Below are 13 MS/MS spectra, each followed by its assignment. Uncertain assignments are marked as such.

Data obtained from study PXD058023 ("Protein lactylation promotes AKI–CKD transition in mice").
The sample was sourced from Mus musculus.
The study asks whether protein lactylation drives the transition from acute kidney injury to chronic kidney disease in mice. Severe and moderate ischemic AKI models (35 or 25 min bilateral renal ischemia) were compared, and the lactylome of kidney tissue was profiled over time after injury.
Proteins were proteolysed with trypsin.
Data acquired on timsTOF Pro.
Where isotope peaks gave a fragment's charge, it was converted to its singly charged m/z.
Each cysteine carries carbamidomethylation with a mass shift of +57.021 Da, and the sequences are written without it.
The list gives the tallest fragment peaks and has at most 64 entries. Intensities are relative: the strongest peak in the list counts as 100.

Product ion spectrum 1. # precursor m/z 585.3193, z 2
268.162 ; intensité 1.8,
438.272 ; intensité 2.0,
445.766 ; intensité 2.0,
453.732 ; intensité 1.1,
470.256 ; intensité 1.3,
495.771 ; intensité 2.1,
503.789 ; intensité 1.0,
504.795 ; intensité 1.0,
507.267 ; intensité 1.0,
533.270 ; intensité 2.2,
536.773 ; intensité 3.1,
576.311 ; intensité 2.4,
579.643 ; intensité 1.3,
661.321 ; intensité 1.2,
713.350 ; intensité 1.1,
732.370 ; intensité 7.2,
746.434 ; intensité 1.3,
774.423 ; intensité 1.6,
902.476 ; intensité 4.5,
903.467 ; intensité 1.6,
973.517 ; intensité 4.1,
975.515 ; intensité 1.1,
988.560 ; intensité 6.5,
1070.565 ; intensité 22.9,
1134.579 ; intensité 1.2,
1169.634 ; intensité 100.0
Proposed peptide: VPAGLAQHK[hydroxyisobutyryl]Y [high]
Modifications: hydroxyisobutyrylation on K9 | Molecular formula: C54H84N14O15 | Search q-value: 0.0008
Matched peaks: b3 = 268.16 | b5 = 438.27 | y3 = 533.27 | parent-H2O(2+) = 576.31 | y4 = 661.32 | y5 = 732.37 | a8 = 746.43 | b8 = 774.42 | y7 = 902.48 | y8 = 973.52 | b9 = 988.56 | y9 = 1070.57 | parent = 1169.63

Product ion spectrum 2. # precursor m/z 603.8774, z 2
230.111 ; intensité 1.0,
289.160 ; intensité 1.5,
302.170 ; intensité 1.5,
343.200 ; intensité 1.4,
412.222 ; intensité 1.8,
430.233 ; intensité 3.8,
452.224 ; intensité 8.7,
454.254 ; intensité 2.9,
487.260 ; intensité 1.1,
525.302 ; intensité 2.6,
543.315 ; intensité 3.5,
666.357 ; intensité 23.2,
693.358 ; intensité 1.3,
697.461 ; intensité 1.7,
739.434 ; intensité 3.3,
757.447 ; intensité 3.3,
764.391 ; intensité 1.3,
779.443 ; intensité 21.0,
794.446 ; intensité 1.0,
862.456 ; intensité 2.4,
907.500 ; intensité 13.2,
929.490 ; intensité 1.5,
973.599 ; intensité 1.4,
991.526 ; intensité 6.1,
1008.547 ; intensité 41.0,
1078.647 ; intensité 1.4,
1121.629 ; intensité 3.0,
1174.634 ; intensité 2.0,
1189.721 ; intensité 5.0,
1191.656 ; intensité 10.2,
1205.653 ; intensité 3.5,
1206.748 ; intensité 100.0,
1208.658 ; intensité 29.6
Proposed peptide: KLQKLYISK[hydroxyisobutyryl] [very low]; alternatively KLQK[hydroxyisobutyryl]LYISK [very low]
Matched peaks for the leading candidate: y2-H2O = 302.17 | b6-NH3 = 757.45 | y8 = 1078.65 | parent = 1206.75

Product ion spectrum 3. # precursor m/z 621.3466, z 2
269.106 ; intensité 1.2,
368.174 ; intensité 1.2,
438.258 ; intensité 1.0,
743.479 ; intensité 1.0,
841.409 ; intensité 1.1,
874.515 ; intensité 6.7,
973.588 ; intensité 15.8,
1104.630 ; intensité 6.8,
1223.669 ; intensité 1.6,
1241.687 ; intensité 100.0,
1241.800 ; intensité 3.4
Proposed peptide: HMVMQK[hydroxyisobutyryl]LLR [high]
Modifications: hydroxyisobutyrylation on K6 | Molecular formula: C54H96N16O13S2 | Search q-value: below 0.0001
Matched peaks: b2 = 269.11 | b3 = 368.17 | y5 = 743.48 | b6 = 841.41 | y6 = 874.52 | y7 = 973.59 | y8 = 1104.63 | parent = 1241.69

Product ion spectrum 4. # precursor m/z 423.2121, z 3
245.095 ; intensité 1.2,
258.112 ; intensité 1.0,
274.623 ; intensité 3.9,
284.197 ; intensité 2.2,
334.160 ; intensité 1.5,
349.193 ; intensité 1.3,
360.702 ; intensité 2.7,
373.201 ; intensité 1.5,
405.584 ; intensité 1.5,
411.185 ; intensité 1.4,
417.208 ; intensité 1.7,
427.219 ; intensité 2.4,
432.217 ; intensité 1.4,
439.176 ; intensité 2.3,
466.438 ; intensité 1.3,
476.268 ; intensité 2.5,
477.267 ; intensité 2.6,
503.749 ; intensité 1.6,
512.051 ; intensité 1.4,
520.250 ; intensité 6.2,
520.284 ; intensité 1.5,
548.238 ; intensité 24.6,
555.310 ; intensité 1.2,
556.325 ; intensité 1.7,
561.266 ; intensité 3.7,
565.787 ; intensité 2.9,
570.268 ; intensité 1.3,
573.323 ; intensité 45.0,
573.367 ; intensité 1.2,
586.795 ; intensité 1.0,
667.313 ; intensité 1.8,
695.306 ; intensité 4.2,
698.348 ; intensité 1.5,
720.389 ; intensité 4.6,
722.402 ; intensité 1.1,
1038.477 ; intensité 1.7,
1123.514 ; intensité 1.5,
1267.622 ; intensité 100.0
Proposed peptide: HICHFPK[hydroxyisobutyryl]DK [high]
Modifications: hydroxyisobutyrylation on K7 | Molecular formula: C57H86N16O15S | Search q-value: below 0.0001
Matched peaks: b4(2+) = 274.62 | y5(2+) = 360.70 | b3 = 411.19 | parent-H2O(3+) = 417.21 | PK[hydroxyisobutyryl]D internal = 427.22 | y3 = 476.27 | b7(2+) = 503.75 | b4 = 548.24 | y4-H2O = 555.31 | b8(2+) = 561.27 | y8(2+) = 565.79 | y4 = 573.32 | a5 = 667.31 | b5 = 695.31 | y5 = 720.39 | parent = 1267.62

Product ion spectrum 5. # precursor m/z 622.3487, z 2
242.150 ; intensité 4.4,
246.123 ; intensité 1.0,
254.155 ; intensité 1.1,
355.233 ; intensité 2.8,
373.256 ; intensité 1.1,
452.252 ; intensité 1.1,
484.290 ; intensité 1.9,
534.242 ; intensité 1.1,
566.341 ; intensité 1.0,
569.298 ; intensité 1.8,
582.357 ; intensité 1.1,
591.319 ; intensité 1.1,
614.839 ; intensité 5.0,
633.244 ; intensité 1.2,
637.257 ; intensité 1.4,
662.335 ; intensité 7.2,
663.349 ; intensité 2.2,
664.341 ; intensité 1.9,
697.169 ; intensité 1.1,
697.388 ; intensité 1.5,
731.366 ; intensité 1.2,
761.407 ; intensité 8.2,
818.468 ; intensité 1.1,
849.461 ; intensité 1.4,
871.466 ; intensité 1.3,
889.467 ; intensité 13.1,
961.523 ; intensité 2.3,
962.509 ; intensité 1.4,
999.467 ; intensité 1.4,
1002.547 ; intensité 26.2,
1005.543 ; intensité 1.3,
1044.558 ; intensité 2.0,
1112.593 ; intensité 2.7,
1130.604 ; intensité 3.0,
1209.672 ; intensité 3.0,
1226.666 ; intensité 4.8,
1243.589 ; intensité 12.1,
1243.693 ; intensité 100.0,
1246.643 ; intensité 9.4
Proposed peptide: LQIQVDEK[hydroxyisobutyryl]GK [moderate]; alternatively LQIQVDEKGK[hydroxyisobutyryl] [very low]
Matched peaks for the leading candidate: b2 = 242.15 | b3 = 355.23 | b5 = 582.36 | y5 = 662.34 | b6 = 697.39 | y6 = 761.41 | y7 = 889.47 | y8 = 1002.55 | y9-H2O = 1112.59 | y9 = 1130.60 | parent = 1243.69

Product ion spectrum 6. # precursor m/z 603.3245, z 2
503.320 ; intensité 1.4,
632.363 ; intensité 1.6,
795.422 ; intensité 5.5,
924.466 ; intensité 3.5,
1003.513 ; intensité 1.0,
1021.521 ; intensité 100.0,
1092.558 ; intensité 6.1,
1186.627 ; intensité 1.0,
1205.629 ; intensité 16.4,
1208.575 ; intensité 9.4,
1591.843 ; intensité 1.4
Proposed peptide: LAPEYEK[hydroxyisobutyryl]AAK [high]
Modifications: hydroxyisobutyrylation on K7 | Molecular formula: C55H88N12O18 | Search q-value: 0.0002
Matched peaks: y4 = 503.32 | y5 = 632.36 | y6 = 795.42 | y7 = 924.47 | y8-H2O = 1003.51 | y8 = 1021.52 | y9 = 1092.56

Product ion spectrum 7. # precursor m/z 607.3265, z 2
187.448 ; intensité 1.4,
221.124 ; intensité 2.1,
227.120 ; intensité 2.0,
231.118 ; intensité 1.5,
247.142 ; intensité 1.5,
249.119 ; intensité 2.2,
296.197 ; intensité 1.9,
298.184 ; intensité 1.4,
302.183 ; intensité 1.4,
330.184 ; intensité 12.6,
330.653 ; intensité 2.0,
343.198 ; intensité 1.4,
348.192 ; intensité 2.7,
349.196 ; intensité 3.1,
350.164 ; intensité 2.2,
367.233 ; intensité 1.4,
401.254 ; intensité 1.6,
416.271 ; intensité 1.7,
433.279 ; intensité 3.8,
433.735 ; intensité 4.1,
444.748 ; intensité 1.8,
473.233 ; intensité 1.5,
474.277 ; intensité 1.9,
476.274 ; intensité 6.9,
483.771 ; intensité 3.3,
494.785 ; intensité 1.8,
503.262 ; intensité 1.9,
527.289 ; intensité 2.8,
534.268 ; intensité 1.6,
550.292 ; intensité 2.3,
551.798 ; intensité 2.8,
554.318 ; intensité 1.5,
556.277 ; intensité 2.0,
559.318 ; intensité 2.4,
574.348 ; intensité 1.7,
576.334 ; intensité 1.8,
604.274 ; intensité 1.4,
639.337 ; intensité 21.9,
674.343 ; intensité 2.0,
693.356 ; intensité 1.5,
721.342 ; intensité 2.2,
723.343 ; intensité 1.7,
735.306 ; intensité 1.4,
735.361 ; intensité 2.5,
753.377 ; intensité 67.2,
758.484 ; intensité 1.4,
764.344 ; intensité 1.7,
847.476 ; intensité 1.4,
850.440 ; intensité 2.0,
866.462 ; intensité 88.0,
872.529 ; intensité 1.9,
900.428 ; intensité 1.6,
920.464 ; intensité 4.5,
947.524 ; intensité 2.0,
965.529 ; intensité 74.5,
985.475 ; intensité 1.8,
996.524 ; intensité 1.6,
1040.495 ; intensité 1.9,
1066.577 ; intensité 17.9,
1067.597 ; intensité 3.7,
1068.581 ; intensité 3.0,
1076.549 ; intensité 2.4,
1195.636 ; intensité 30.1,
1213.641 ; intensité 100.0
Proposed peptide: FTVLNYK[hydroxyisobutyryl]DK [moderate]; alternatively FTVLNYKDK[hydroxyisobutyryl] [very low]
Matched peaks for the leading candidate: b3-H2O = 330.18 | b3 = 348.19 | y6(2+) = 433.74 | y3 = 476.27 | b8(2+) = 534.27 | y4 = 639.34 | y5-H2O = 735.36 | y5 = 753.38 | y6 = 866.46 | y7-H2O = 947.52 | y7 = 965.53 | y8 = 1066.58 | parent = 1213.64

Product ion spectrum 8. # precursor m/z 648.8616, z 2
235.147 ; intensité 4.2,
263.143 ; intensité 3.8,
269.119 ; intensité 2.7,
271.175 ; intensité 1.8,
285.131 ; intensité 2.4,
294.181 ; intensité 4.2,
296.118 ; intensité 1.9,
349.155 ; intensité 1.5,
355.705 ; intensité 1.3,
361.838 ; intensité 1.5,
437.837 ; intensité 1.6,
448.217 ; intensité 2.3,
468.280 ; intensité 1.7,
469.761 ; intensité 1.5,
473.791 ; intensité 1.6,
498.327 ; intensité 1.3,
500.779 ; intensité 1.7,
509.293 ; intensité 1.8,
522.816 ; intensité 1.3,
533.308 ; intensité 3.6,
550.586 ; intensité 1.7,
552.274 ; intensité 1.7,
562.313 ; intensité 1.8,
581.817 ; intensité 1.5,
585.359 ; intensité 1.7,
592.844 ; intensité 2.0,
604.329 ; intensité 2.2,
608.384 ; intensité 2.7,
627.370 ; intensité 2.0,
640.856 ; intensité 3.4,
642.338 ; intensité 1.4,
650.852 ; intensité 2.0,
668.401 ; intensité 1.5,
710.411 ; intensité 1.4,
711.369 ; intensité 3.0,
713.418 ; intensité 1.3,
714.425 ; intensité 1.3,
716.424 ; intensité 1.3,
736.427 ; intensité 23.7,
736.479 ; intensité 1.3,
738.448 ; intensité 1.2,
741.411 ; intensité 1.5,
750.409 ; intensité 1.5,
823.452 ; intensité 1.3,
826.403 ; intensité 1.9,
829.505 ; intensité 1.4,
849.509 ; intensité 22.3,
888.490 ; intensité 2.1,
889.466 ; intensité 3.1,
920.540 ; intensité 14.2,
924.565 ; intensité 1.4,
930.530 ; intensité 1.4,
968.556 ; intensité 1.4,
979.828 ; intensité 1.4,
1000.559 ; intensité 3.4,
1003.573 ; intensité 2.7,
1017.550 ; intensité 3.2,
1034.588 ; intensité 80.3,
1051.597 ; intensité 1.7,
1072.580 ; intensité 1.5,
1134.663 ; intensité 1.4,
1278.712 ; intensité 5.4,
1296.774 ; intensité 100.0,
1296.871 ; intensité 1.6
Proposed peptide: YVNAIEK[hydroxyisobutyryl]VFK [high]
Modifications: hydroxyisobutyrylation on K7 | Molecular formula: C62H97N13O17 | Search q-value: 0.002
Matched peaks: a2 = 235.15 | b2 = 263.14 | y2 = 294.18 | b4 = 448.22 | y8-NH3(2+) = 509.29 | y5 = 736.43 | y6 = 849.51 | y7 = 920.54 | y8-NH3 = 1017.55 | y8 = 1034.59

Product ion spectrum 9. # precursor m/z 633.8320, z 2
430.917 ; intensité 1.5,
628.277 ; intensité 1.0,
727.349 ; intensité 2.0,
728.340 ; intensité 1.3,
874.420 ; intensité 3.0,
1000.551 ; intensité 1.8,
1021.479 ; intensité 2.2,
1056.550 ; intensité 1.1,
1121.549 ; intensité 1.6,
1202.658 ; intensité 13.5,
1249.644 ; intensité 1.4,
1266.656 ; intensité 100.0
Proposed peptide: HEM[Oxidation]K[hydroxyisobutyryl]VFFVK [low]
Matched peaks: b4 = 628.28 | b5 = 727.35 | b6 = 874.42 | y7 = 1000.55 | b7 = 1021.48 | b8-CH4SO = 1056.55 | parent = 1266.66

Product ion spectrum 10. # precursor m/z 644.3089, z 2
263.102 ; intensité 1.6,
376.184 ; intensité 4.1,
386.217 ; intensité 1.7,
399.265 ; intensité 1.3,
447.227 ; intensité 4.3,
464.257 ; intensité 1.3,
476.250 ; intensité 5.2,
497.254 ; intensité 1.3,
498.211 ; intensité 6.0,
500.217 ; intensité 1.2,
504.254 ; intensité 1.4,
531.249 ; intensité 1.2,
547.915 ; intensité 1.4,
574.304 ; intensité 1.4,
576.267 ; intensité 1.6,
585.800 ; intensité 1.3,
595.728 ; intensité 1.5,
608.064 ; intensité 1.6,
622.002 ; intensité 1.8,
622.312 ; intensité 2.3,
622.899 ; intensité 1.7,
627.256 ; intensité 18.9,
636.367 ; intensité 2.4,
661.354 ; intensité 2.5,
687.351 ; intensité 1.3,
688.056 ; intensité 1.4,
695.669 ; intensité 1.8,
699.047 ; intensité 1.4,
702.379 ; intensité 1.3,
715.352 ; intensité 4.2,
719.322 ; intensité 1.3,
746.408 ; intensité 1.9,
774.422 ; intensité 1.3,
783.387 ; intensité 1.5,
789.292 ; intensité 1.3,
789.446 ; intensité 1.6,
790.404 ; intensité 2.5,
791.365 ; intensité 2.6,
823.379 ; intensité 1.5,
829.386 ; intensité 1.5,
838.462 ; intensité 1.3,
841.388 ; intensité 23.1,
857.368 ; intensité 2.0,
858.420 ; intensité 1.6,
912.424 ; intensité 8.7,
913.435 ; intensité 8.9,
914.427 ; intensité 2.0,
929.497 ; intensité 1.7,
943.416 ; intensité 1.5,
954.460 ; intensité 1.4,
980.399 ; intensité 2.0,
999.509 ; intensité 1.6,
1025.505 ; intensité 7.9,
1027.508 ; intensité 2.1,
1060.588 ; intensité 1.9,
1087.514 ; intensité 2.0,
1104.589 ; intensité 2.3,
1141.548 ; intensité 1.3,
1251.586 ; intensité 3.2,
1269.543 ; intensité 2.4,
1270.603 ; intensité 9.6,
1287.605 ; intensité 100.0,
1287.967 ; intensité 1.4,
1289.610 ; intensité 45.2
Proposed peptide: FDLAK[hydroxyisobutyryl]EYCR [high]
Modifications: hydroxyisobutyrylation on K5 | Molecular formula: C57H86N14O18S | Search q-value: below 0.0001
Matched peaks: b2 = 263.10 | b3 = 376.18 | b4 = 447.23 | y3 = 498.21 | y7-H2O(2+) = 504.25 | y4 = 627.26 | b5 = 661.35 | b6 = 790.40 | y5-H2O = 823.38 | y5 = 841.39 | y6 = 912.42 | y6 isotope = 913.44 | y7 = 1025.51 | parent = 1287.61

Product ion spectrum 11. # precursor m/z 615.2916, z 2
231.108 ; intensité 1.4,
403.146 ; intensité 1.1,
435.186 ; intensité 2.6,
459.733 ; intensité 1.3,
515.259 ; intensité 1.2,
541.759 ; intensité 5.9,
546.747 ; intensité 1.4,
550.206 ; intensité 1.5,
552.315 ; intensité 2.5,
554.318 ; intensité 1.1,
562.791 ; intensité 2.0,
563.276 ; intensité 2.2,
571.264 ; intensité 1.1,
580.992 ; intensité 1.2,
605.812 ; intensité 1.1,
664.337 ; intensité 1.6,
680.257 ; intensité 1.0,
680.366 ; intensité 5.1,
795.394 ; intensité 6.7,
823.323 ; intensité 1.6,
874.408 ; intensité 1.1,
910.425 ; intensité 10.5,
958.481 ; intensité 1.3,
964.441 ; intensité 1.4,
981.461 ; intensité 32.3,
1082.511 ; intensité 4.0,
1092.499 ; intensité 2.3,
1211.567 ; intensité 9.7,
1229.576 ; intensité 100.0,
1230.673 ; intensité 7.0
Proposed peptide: FTADDQYK[hydroxyisobutyryl]R [high]
Modifications: hydroxyisobutyrylation on K8 | Molecular formula: C54H80N14O19 | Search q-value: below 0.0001
Matched peaks: TADD internal = 403.15 | b4 = 435.19 | y8(2+) = 541.76 | b5 = 550.21 | y3 = 552.32 | y4 = 680.37 | y5 = 795.39 | b7-H2O = 823.32 | y6 = 910.43 | y7-NH3 = 964.44 | y7 = 981.46 | y8 = 1082.51 | parent = 1229.58

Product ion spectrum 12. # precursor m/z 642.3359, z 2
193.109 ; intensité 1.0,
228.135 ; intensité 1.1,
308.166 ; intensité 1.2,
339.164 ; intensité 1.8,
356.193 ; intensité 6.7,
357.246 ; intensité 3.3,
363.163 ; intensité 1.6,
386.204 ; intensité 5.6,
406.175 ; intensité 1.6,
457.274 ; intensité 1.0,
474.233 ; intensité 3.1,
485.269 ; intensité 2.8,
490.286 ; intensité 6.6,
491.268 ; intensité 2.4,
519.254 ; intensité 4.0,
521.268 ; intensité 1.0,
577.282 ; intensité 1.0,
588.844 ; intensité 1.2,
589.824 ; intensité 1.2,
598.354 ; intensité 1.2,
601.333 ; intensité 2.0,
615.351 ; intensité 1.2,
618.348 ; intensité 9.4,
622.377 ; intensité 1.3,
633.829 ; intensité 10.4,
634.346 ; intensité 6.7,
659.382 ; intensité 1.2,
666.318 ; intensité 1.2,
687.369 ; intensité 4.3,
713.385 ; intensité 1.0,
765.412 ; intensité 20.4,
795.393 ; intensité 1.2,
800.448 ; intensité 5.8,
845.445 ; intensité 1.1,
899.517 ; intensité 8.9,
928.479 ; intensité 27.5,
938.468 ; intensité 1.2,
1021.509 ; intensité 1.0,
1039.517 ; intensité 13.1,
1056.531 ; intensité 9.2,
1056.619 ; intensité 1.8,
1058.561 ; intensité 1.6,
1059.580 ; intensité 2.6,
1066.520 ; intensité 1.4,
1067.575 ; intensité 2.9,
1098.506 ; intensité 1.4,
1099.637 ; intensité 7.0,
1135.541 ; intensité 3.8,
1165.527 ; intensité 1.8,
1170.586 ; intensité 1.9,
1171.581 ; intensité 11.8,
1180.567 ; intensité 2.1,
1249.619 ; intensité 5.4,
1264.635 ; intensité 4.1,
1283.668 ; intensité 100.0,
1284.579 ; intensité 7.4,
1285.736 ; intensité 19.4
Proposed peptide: LNQYFQK[hydroxyisobutyryl]EK [moderate]; alternatively LNQYFQKEK[hydroxyisobutyryl] [very low]
Matched peaks for the leading candidate: b2 = 228.14 | b3-NH3 = 339.16 | b3 = 356.19 | y3 = 490.29 | b4 = 519.25 | y8-NH3(2+) = 577.28 | y4 = 618.35 | parent-NH3(2+) = 633.83 | b5 = 666.32 | y5 = 765.41 | y6 = 928.48 | y7-NH3 = 1039.52 | y7 = 1056.53 | y8 = 1170.59 | parent = 1283.67

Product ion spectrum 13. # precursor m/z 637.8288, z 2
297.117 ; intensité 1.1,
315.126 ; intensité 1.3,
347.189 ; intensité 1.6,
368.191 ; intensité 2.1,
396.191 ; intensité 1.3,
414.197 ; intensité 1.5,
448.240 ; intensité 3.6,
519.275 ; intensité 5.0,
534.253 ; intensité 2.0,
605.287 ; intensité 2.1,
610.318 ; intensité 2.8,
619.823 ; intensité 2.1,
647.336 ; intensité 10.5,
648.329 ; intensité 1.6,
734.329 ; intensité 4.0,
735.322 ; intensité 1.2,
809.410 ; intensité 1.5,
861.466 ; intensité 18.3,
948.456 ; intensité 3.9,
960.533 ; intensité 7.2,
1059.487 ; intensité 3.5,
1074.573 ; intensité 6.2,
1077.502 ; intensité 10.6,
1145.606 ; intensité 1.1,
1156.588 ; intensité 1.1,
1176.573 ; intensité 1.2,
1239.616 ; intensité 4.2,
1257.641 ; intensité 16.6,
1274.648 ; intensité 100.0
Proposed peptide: EANVK[hydroxyisobutyryl]QATAEK [high]
Modifications: hydroxyisobutyrylation on K5 | Molecular formula: C53H91N15O21 | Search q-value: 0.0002
Matched peaks: b3-H2O = 297.12 | b3 = 315.13 | y3 = 347.19 | b4-H2O = 396.19 | b4 = 414.20 | y4 = 448.24 | y5 = 519.28 | b5-H2O = 610.32 | y6 = 647.34 | b7-H2O = 809.41 | y7 = 861.47 | y8 = 960.53 | y9 = 1074.57 | y10 = 1145.61 | parent = 1274.65